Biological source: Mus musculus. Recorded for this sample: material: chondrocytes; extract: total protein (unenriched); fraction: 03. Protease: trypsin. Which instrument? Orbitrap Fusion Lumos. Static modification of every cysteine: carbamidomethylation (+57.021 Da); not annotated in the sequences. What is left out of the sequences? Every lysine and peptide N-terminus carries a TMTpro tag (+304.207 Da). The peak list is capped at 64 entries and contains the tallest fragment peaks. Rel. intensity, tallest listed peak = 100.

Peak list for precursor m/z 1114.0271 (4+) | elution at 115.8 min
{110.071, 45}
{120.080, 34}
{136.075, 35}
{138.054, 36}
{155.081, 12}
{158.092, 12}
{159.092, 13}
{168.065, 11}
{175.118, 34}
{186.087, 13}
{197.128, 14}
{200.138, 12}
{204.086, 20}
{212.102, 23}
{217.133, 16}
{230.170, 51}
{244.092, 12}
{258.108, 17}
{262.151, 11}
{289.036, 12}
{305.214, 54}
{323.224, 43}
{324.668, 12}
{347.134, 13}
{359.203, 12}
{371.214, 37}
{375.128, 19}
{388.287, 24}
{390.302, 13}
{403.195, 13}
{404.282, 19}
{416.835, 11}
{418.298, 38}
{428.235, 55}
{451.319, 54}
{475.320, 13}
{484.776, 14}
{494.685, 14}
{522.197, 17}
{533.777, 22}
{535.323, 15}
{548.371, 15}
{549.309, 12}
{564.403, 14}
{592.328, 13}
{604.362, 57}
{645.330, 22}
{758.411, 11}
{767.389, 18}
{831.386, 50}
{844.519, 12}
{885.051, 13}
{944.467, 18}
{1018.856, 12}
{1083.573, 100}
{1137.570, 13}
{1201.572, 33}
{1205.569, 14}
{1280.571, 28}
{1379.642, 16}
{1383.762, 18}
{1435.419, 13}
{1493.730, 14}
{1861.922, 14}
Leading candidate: M(+15.99)YTDIQEPMLNAAQEQFGGNPFASLVSSSSSAEGTQPSR - 60%
Neutral mass: 4452.079 Da
Interpreted peaks:
175.118  y1
262.151  y2
359.203  y3
645.330  y6
1280.571  y13
1379.642  y14
831.386  b4
944.467  b5
1201.572  b7
158.092  y1-NH3
767.389  b4-CH4SO
1137.570  b7-CH4SO
258.108  int(AEG)
403.195  int(PFAS)
120.080  imm(F)
136.075  imm(Y)
305.214  whole tag